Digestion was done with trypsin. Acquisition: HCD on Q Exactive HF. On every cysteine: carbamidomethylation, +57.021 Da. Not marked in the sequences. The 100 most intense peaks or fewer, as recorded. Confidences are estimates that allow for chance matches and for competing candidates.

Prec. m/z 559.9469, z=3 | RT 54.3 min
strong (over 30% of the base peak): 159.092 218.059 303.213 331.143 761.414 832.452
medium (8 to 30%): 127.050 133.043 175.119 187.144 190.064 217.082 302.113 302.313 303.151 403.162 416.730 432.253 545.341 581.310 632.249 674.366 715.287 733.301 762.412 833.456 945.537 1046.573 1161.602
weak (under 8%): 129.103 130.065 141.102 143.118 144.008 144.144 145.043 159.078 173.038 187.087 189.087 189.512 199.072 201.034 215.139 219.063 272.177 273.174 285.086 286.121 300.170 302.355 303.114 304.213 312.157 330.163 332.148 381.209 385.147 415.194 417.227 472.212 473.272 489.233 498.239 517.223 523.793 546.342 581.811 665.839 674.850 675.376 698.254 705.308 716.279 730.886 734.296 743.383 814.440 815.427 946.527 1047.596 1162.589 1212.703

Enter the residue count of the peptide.
The peptide is 14 residues long.

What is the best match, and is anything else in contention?
CGLWDTIASELEKR [99%]

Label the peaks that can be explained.
133.043 -> a1+ | 159.078 -> internal-AS | 159.092 -> immonium W | 175.119 -> y1+ | 187.144 -> internal-TI-CO | 189.087 -> internal-DT-CO | 190.064 -> a2+ | 199.072 -> internal-DT-H2O | 215.139 -> internal-TI | 217.082 -> internal-DT | 218.059 -> b2+ | 219.063 -> b2+ isotope | 272.177 -> internal-LW-CO | 273.174 -> y4++ | 300.170 -> internal-LW | 302.113 -> internal-WD | 303.114 -> internal-WD isotope | 303.151 -> a3+ | 303.213 -> y2+ | 304.213 -> y2+ isotope | 312.157 -> internal-DTI-H2O | 330.163 -> internal-DTI | 331.143 -> b3+ | 332.148 -> b3+ isotope | 381.209 -> y6++ | 403.162 -> internal-WDT | 415.194 -> internal-LWD | 416.730 -> y7++ | 432.253 -> y3+ | 473.272 -> y8++ | 517.223 -> b4+ | 523.793 -> y9++ | 545.341 -> y4+ | 546.342 -> y4+ isotope | 581.310 -> y10++ | 581.811 -> y10++ isotope | 632.249 -> b5+ | 665.839 -> y11-NH3++ | 715.287 -> b6-H2O+ | 730.886 -> y12++ | 733.301 -> b6+ | 761.414 -> y6+ | 762.412 -> y6+ isotope | 814.440 -> y7-H2O+ | 815.427 -> y7-NH3+ | 832.452 -> y7+ | 833.456 -> y7+ isotope | 945.537 -> y8+ | 1161.602 -> y10+

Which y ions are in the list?
y1, y2, y3, y4, y6, y7, y8, y9, y10 and y12.

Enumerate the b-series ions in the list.
b2, b3, b4, b5 and b6.

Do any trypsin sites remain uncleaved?
Uncut after K13; total 1.

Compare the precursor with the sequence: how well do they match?
The error is -0.2 ppm, given a calculated m/z of 559.9470.